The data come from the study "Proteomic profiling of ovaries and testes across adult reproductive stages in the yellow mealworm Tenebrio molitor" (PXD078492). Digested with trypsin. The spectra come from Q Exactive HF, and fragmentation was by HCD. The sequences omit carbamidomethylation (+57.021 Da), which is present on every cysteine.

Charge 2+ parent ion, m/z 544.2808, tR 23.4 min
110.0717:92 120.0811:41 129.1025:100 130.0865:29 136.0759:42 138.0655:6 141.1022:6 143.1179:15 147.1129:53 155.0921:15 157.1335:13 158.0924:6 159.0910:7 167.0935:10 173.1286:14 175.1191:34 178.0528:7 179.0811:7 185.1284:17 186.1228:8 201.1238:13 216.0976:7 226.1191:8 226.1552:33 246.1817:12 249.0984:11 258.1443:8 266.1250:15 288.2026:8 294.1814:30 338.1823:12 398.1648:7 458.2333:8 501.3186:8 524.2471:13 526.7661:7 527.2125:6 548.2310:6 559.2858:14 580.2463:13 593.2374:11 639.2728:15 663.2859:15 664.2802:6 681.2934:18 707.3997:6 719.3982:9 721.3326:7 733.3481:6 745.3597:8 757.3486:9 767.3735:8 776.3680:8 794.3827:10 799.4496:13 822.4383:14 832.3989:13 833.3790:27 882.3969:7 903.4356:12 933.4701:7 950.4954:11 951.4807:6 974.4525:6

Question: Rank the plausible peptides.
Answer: HQDAQTLFK (confidence 99%)

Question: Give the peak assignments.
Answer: 110.0717: immonium H; 120.0811: immonium F; 129.1025: y1-H2O; 130.0865: y1-NH3; 147.1129: y1; 249.0984: b2-NH3; 266.1250: b2; 294.1814: y2; 580.2463: b5; 663.2859: b6-H2O; 664.2802: b6-NH3; 681.2934: b6; 707.3997: y6; 776.3680: b7-H2O; 794.3827: b7; 822.4383: y7; 933.4701: y8-NH3; 950.4954: y8

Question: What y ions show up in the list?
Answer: y1, y2, y6, y7 and y8.

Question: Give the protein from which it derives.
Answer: PDZ domain-containing protein (GEV33_014073, A0A8J6L7F6), residues 182 to 190.

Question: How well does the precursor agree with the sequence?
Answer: The m/z calculates to 544.2802, so the error is +1.1 ppm.